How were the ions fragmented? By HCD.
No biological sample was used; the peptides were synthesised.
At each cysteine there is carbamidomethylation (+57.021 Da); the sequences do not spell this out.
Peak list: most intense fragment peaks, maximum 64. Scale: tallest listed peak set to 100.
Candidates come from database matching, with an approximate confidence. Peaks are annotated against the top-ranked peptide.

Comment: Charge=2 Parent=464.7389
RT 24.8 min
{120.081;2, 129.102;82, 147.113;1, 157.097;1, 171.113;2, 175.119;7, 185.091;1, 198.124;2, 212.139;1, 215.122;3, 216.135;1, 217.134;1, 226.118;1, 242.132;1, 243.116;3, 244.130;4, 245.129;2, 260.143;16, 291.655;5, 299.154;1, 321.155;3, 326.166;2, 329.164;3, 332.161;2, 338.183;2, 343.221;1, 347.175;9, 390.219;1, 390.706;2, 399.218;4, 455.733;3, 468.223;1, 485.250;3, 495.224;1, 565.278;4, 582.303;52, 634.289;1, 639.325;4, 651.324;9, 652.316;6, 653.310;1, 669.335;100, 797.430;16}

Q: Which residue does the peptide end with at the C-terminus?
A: Arginine [R].

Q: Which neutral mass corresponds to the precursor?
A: 927.463 Da = 2 × (m/z − 1.00728).

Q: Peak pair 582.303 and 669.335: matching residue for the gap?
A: Difference 87.032, in line with serine (S) (residue mass 87.032).

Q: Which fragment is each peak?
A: 175.119 [y1] | 338.183 [y2] | 485.250 [y3] | 582.303 [y4] | 291.655 [y4 2+] | 669.335 [y5] | 797.430 [y6] | 399.218 [y6 2+] | 260.143 [b2] | 347.175 [b3] | 321.155 [y2-NH3] | 468.223 [y3-NH3] | 565.278 [y4-NH3] | 651.324 [y5-H2O] | 326.166 [y5-H2O 2+] | 390.706 [y6-NH3 2+] | 242.132 [b2-H2O] | 243.116 [b2-NH3] | 329.164 [b3-H2O] | 455.733 [prec-H2O 2+] | 157.097 [int(SP-CO)] | 185.091 [int(SP)] | 198.124 [int(KS-H2O)] | 216.135 [int(KS)] | 217.134 [int(PF-CO)] | 245.129 [int(PF)] | 332.161 [int(SPF)] | 495.224 [int(SPFY)] | 120.081 [immonium F]

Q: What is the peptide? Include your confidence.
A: MKSPFYR (99%)